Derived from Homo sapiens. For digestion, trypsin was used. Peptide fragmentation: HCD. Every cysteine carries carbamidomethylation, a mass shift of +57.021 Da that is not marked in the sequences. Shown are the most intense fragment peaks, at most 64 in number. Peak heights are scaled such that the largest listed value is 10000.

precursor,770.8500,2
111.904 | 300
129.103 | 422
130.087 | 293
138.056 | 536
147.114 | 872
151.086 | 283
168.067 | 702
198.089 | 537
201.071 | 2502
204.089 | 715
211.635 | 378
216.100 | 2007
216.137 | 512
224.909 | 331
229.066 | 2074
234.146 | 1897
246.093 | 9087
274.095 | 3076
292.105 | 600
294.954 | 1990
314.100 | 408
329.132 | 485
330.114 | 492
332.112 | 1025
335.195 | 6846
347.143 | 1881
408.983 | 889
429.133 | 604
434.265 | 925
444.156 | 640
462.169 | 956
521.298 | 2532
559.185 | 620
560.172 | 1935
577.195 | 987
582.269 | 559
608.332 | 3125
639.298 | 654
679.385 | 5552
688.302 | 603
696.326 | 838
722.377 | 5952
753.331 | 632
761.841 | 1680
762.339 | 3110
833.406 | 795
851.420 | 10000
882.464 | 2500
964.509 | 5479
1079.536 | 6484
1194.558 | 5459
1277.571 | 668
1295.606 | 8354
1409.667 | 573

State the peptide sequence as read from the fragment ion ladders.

The neutral mass of the precursor (m/z 770.8500, 2+) is 1539.685 Da.

Reading from the C-terminal end, the y series starts at water plus a proton (19.018):
y1 147.114: +128.096 = K
y2 234.146: +87.032 = S
y3 335.195: +101.049 = T
y4 434.265: +99.070 = V
y5 521.298: +87.033 = S
y6 608.332: +87.034 = S
y7 722.377: +114.045 = N
y8 851.420: +129.043 = E
y9 964.509: +113.089 = L/I
y10 1079.536: +115.027 = D
y11 1194.558: +115.022 = D
y12 1295.606: +101.048 = T
y13 1409.667: +114.061 = N
MH+ - last y ion: 131.03 = M

Reading the b ions from the N-terminus, with a proton (1.007) as the start:
b2 246.093: +245.086 = possibly M + N (order not shown)
b3 347.143: +101.050 = T
b4 462.169: +115.026 = D
b5 577.195: +115.026 = D

The peptide that matches is MNTDDLENSSVTSK, with a calculated mass of 1539.672 Da. The ladders do not distinguish L from I.

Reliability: 99%
Fragment assignments: y1-H2O = 129.103; y1-NH3 = 130.087; y1 = 147.114; int. NT-H2O = 198.089; int. NT = 216.100; y2-H2O = 216.137; b2-NH3 = 229.066; y2 = 234.146; b2 = 246.093; int. TDD-H2O = 314.100; b3-H2O = 329.132; b3-NH3 = 330.114; int. TDD = 332.112; y3 = 335.195; b3 = 347.143; y4 = 434.265; b4-H2O = 444.156; b4 = 462.169; y5 = 521.298; b5-H2O = 559.185; b5-NH3 = 560.172; b5 = 577.195; y6 = 608.332; y12-H2O++ = 639.298; y13-H2O++ = 696.326; y7 = 722.377; precursor-H2O++ = 761.841; precursor-NH3++ = 762.339; y8-H2O = 833.406; y8 = 851.420; y9 = 964.509; y10 = 1079.536; y11 = 1194.558; y12 = 1295.606; y13 = 1409.667